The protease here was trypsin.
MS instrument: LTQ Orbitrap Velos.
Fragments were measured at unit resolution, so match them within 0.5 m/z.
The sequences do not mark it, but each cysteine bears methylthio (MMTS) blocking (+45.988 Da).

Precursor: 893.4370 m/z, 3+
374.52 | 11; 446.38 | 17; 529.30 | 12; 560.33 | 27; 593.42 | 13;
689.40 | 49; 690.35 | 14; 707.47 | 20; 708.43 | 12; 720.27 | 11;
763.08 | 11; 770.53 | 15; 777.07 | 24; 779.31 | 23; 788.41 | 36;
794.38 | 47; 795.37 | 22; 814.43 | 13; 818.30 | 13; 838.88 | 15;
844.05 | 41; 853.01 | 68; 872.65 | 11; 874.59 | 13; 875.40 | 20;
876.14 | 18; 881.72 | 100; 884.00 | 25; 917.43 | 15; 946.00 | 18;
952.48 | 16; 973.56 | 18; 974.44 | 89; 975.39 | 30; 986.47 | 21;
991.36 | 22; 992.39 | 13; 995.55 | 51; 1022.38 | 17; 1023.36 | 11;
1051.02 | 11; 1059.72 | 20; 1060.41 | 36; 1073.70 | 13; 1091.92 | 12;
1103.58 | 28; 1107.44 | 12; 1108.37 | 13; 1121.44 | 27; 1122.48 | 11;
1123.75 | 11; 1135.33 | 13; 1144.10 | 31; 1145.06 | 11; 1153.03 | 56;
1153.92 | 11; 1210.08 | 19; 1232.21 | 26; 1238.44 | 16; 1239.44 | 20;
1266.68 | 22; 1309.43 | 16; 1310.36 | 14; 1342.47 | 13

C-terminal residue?
Lysine, i.e. K.

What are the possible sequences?
NTSETEIKEYFSQFGEVESVNIK, 0.99

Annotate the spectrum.
560.33 = y(5), 689.40 = y(6), 690.35 = y(6) iso1, 779.31 = b(13)²⁺, 788.41 = y(7), 844.05 = b(14)-H2O²⁺, 853.01 = b(14)²⁺, 875.40 = a(8), 881.72 = b(15)²⁺, 917.43 = y(8), 946.00 = b(16)²⁺, 952.48 = y(16)²⁺, 974.44 = y(9), 975.39 = y(9) iso1, 986.47 = b(17)-H2O²⁺, 995.55 = b(17)²⁺, 1051.02 = b(18)-H2O²⁺, 1060.41 = b(18)²⁺, 1073.70 = y(18)²⁺, 1103.58 = b(19)²⁺ or y(10)-H2O, 1121.44 = y(10), 1122.48 = y(10) iso1, 1144.10 = b(20)-H2O²⁺, 1153.03 = b(20)²⁺, 1210.08 = b(21)²⁺, 1232.21 = y(21)²⁺, 1266.68 = b(22)²⁺